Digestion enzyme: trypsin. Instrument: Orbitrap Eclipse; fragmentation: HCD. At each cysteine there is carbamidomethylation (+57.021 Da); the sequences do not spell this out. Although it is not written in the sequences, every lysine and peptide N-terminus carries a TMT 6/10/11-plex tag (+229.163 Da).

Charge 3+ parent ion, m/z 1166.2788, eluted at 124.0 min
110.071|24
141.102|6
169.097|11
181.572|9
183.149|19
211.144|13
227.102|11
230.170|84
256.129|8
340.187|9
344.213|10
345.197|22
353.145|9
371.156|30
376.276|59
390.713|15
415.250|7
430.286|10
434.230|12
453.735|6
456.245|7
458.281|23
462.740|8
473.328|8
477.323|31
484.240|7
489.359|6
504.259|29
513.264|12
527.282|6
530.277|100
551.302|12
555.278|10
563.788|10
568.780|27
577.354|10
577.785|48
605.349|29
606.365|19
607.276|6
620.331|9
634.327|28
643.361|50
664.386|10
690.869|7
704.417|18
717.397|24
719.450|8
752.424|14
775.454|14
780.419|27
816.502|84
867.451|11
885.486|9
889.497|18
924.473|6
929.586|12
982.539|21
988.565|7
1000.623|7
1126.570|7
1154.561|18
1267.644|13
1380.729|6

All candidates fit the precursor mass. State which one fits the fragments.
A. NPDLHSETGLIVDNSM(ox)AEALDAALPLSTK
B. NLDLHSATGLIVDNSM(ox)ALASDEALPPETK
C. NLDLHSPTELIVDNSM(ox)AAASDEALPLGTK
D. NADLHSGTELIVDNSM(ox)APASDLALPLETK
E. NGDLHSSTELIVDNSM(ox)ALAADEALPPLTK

Select D (NADLHSGTELIVDNSM(ox)APASDLALPLETK).

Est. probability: 99%
Ions assigned: 530.277 b3, 816.502 y5, 230.170 whole tag, 376.276 y1, 643.361 b4, 577.785 b9++, 477.323 y2, 371.156 int. PASD, 504.259 b8-H2O++, 634.327 b10++, 780.419 b5, 568.780 b9-H2O++, 110.071 imm. H, 606.365 y3, 183.149 int. LP-CO, 1154.561 b9, 390.713 b5++, 752.424 a5, 211.144 int. LP, 1267.644 b10, 434.230 b6++, 929.586 y6, 513.264 b8++, 169.097 int. AP, 867.451 b6, 555.278 int. PASDLA, 344.213 b1, 340.187 int. PLE, 719.450 y4, 462.740 b7++, 256.129 int. PAS, 690.869 b11++, 484.240 int. PASDL, 415.250 b2, 1000.623 y7, 1126.570 a9, 1380.729 b11, 141.102 int. AP-CO, 453.735 b7-H2O++, 924.473 b7